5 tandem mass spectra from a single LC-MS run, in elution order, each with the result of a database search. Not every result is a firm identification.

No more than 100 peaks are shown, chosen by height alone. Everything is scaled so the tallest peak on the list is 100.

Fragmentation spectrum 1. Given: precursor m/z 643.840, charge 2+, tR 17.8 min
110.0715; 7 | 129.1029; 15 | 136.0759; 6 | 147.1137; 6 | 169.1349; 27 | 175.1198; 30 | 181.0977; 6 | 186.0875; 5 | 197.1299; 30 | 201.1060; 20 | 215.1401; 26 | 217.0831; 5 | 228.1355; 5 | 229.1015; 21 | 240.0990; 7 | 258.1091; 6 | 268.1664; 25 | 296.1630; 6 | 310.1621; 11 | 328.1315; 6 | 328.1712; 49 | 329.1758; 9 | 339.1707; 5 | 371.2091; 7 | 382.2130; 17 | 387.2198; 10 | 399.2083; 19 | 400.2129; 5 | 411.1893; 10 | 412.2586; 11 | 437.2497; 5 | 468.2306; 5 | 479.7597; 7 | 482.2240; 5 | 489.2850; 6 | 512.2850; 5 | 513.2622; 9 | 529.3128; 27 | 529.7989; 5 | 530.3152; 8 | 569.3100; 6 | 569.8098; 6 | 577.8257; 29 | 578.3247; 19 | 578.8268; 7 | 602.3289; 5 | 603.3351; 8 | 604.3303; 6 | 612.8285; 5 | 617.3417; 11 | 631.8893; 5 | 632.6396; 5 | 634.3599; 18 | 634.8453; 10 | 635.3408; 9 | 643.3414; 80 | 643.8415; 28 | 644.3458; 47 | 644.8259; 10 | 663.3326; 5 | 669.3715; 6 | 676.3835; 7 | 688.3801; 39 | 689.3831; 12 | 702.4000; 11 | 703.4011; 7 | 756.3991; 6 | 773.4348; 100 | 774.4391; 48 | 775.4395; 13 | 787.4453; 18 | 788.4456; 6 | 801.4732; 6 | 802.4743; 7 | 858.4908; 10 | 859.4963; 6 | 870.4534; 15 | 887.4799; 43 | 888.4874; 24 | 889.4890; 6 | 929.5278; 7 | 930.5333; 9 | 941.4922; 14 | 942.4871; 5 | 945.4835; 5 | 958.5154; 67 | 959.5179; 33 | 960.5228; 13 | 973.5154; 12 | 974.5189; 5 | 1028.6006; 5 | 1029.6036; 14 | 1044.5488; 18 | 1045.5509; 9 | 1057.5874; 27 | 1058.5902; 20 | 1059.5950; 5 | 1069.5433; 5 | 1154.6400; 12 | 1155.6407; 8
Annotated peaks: 175.12 [y1 +R], 529.31 [y4 +PKE], 676.38 [y5 +F], 773.43 [y6 +P], 387.22 [y6^2], 887.48 [y7 +N], 958.52 [y8 +A], 479.76 [y8^2], 1057.59 [y9 +V], 1154.64 [y10 +P], 577.83 [y10^2], 229.10 [b2 +MP], 328.17 [b3 +V], 399.21 [b4 +A], 512.29 [y4-NH3], 756.40 [y6-NH3], 870.45 [y7-NH3], 941.49 [y8-NH3], 569.31 [y10-NH3^2], 310.16 [b3-H2O], 201.11 [a2], 643.34 [precursor^2], 169.13 [internal PV-CO], 186.09 [internal AN], 197.13 [internal PV], 268.17 [internal PVA], 382.21 [internal PVAN], 329.18 [b3 13C], 400.21 [b4 13C], 530.32 [y4 13C], 569.81 [y10-NH3^2 13C], 578.32 [y10^2 13C], 578.83 [y10^2 13C2], 643.84 [precursor^2 13C], 774.44 [y6 13C], 775.44 [y6 13C2], 888.49 [y7 13C], 889.49 [y7 13C2], 942.49 [y8-NH3 13C], 959.52 [y8 13C], 960.52 [y8 13C2], 1058.59 [y9 13C], 1059.60 [y9 13C2], 1155.64 [y10 13C]
Assignment: MPVANPFPKER picked at isotope +1 (firm)
Formula: C58H92N16O15S | Precursor neutral mass: 1285.665 Da (M+1 peak)

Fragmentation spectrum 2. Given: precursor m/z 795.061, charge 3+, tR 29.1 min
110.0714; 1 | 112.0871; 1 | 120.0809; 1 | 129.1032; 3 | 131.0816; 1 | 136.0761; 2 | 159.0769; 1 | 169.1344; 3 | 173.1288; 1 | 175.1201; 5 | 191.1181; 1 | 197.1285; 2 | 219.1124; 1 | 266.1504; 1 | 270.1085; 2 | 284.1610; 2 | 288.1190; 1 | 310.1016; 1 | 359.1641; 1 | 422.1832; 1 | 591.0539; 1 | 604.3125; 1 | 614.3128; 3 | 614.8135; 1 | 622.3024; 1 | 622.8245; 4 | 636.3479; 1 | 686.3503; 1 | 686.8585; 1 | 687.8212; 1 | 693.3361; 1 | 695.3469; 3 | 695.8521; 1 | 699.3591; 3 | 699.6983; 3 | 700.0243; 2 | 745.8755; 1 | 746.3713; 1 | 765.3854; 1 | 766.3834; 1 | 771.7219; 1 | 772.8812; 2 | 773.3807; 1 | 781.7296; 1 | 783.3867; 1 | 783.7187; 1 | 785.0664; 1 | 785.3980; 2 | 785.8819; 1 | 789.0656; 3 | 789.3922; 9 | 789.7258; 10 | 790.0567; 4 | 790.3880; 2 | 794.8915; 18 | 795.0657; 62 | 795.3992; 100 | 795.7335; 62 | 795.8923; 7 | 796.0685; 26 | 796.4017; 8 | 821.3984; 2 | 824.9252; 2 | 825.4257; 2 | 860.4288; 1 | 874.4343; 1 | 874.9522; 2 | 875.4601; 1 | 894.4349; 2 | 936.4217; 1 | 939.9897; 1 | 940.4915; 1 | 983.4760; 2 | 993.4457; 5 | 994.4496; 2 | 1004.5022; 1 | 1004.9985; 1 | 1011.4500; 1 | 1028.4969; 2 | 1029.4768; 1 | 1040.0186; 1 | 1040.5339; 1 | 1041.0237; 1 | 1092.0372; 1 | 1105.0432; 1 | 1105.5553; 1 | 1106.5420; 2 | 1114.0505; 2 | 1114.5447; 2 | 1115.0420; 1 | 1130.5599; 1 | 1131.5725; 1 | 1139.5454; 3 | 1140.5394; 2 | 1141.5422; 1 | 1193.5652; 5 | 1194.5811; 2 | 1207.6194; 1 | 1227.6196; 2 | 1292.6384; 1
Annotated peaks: 175.12 [y1 +R], 636.35 [y5], 765.39 [y6 +E], 894.43 [y7 +E], 622.82 [y10^2 +PPR], 159.08 [b2 +AS], 310.10 [b3 +E[+21.9819]], 1011.45 [b10], 1139.55 [b11 +K], 874.43 [b16^2], 1004.50 [b18^2 +FL], 1105.04 [b20^2 +NS], 359.16 [y3-NH3], 1130.56 [y9-NH3], 1227.62 [y10-NH3], 614.31 [y10-NH3^2], 993.45 [b10-H2O], 131.08 [a2], 789.07 [precursor-H2O^3], 789.39 [precursor-NH3^3], 795.07 [precursor^3], 112.09 [imm R-NH3], 120.08 [imm F], 614.81 [y10-NH3^2 13C], 789.73 [precursor-NH3^3 13C], 790.06 [precursor-NH3^3 13C2], 790.39 [precursor-NH3^3 13C3], 795.40 [precursor^3 13C], 795.73 [precursor^3 13C2], 796.07 [precursor^3 13C3], 994.45 [b10-H2O 13C], 1005.00 [b18^2 13C], 1131.57 [y9-NH3 13C], 1140.54 [b11 13C], 1141.54 [b11 13C2]
Assignment: ASEAEMVSAIKPPREEFLNSR and a sodium ion in place of a proton (+21.982 Da), position not fixed by the fragments (good)
Precursor neutral mass: 2382.161 Da

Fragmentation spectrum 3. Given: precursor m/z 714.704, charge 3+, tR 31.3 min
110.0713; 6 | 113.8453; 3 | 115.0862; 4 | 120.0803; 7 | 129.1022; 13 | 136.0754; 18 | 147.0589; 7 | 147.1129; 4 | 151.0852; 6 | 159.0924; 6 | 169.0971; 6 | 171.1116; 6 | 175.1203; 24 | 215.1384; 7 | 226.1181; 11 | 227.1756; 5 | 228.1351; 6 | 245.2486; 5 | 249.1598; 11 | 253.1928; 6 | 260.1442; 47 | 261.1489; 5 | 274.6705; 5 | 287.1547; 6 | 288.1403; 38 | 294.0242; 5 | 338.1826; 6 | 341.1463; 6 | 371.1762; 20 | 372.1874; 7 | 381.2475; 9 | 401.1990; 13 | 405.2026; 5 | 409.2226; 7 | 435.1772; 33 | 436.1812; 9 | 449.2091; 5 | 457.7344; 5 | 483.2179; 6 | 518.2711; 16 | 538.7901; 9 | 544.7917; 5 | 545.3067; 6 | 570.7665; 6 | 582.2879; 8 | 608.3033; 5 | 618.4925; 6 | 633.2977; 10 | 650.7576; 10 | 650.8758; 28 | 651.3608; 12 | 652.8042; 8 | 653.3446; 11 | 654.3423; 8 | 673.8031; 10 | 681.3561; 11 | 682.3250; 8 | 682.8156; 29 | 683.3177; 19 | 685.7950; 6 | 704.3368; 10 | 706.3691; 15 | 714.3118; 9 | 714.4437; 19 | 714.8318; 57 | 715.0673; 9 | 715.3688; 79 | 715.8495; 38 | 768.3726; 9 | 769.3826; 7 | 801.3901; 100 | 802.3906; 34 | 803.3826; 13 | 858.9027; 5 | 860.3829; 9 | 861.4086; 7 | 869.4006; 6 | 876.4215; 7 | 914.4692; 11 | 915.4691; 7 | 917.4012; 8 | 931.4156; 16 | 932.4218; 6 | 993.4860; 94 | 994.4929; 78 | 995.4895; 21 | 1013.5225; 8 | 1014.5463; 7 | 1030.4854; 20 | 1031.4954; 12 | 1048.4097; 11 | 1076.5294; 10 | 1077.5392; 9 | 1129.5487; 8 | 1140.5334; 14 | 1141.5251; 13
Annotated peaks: 175.12 [y1 +R], 518.27 [y4 +SQQ], 633.30 [y5 +D], 704.34 [y6 +A], 801.39 [y7 +P], 401.20 [y7^2], 914.47 [y8 +L], 457.73 [y8^2], 1013.52 [y9 +V], 171.11 [b1 +[+57.0215]-I], 449.21 [b3 +YD], 860.38 [b7], 931.42 [b8 +A], 1030.49 [b9 +V], 1129.55 [b10 +V], 228.14 [internal GAV], 341.15 [internal DPQ], 483.22 [internal PQEGA], 582.29 [internal PQEGAV], 136.08 [imm Y], 802.39 [y7 13C], 915.47 [y8 13C], 932.42 [b8 13C], 1031.50 [b9 13C]
Assignment: [+57.0215]-IYDPQEGAVVVLPADSQQR (fair) or IYD[+57.0215]PQEGAVVVLPADSQQR (speculative)
Precursor neutral mass: 2141.090 Da

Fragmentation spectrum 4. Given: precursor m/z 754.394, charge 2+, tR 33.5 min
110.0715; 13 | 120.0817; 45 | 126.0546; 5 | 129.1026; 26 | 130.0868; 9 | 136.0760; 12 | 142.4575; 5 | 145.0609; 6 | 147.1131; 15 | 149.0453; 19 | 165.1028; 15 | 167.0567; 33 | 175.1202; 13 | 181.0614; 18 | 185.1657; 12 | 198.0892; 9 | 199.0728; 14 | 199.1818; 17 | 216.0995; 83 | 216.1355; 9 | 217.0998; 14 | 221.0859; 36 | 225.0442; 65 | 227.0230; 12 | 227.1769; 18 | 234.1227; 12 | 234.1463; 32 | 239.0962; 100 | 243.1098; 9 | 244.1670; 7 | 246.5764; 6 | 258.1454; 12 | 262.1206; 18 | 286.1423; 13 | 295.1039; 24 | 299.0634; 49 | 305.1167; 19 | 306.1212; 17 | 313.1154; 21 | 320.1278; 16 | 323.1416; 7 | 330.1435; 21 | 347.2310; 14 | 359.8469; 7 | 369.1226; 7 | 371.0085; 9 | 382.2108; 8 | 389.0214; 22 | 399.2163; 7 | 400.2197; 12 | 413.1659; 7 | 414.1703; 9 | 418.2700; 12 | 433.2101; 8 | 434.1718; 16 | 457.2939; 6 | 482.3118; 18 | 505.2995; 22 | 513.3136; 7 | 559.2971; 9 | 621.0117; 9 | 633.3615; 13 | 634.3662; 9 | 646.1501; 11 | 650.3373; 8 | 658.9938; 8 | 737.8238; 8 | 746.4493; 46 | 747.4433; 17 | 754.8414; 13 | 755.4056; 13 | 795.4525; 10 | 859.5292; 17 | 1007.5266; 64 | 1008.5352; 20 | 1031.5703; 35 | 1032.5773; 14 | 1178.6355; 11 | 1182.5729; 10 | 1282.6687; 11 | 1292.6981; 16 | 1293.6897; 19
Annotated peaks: 147.11 [y1 +K], 234.15 [y2 +S], 347.23 [y3 +I], 418.27 [y4 +A], 505.30 [y5 +S], 633.36 [y6 +Q], 746.45 [y7 +L], 859.53 [y8 +I], 1031.57 [y9 +D[+57.0215]], 1178.64 [y10 +F], 1292.70 [y11 +N], 216.10 [b2 +SQ], 330.14 [b3 +N], 129.10 [y1-H2O], 130.09 [y1-NH3], 216.14 [y2-H2O], 198.09 [b2-H2O], 199.07 [b2-NH3], 313.12 [b3-NH3], 400.22 [internal LQSA], 433.21 [internal FD[+57.0215]I], 434.17 [internal NFD[+57.0215]], 120.08 [imm F], 634.37 [y6 13C], 1032.58 [y9 13C]
Assignment: SQNFD[+57.0215]ILQSAISK (good)
Formula: C65H106N18O23 | Precursor neutral mass: 1506.773 Da

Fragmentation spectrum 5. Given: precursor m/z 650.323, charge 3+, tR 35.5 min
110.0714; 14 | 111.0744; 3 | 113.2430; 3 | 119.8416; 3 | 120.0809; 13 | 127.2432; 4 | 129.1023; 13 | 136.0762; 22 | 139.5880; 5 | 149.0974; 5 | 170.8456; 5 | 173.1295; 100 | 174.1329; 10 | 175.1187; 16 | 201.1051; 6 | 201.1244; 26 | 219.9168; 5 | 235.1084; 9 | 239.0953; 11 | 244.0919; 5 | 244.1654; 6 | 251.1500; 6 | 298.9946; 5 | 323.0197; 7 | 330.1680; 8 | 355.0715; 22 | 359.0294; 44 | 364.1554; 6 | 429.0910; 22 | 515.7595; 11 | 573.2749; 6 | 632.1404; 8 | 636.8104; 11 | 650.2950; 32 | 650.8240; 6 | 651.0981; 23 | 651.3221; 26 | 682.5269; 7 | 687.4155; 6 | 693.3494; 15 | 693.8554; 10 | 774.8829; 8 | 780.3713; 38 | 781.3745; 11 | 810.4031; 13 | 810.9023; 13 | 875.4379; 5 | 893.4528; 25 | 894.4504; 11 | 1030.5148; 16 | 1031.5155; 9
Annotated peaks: 175.12 [y1 +R], 780.37 [y7], 893.45 [y8 +L], 1030.51 [y9 +H], 515.76 [y9^2], 636.81 [y11^2 +NQ], 693.35 [y12^2 +L], 774.88 [y13^2 +Y], 810.40 [y14^2 +A], 201.12 [b2 +SL], 330.17 [b3 +E], 875.44 [y8-H2O], 173.13 [a2], 235.11 [internal AY], 251.15 [internal HL], 110.07 [imm H], 120.08 [imm F], 136.08 [imm Y], 111.07 [imm H 13C], 174.13 [a2 13C], 693.86 [y12^2 13C], 781.37 [y7 13C], 810.90 [y14^2 13C], 894.45 [y8 13C], 1031.52 [y9 13C]
Assignment: SLEAYLNQHLSGFGAE[+57.0215]R (fair)
Precursor neutral mass: 1947.947 Da

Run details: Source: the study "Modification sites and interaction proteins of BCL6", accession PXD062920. Species sampled: Homo sapiens. Conditions of this sample: material: BCL6 immunocomplex gel band; extract: BCL6 immunoprecipitation, in-gel trypsin digest; treatment: bait: BCL6. Digestion enzyme: trypsin. Acquisition: HCD on Orbitrap Fusion Lumos.